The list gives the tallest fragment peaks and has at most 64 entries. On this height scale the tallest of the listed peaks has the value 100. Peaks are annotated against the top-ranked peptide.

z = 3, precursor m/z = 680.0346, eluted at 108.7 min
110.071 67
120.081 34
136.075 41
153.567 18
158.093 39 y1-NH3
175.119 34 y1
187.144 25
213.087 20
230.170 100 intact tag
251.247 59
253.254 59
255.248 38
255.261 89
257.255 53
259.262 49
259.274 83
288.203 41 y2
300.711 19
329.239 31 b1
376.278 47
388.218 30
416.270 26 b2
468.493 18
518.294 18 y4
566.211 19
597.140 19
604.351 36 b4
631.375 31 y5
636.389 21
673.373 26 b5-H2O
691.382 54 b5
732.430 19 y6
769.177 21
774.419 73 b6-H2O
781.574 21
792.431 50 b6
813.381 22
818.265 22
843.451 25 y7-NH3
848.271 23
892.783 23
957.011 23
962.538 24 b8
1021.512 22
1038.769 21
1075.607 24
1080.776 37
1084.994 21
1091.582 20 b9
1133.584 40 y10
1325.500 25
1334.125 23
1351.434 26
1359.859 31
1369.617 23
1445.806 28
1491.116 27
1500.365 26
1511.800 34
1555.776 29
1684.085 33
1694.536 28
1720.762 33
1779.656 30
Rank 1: [+229.1629]-VSSTSTLGESQTITELR
How sure: 99%
Molecular formula: C82[13C]4H149N22[15N]O33
Calculated monoisotopic mass: 2037.0793 Da
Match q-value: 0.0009
From protein: Uncharacterized protein (MGAL_10B054671, A0A8B6E647)
Position in protein: 1986-2002
Observed mass: 2037.082 Da

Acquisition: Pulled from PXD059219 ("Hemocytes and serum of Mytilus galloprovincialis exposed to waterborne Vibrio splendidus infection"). The sample analysed here came from Mytilus galloprovincialis. Conditions of this sample: run type: fraction series; material: hemocytes; tmt mix: 5 control and 5 Vibrio splendidus infected pools; fraction: high pH fraction 4. Proteins were proteolysed with trypsin. Spectra were acquired on LTQ Orbitrap Elite.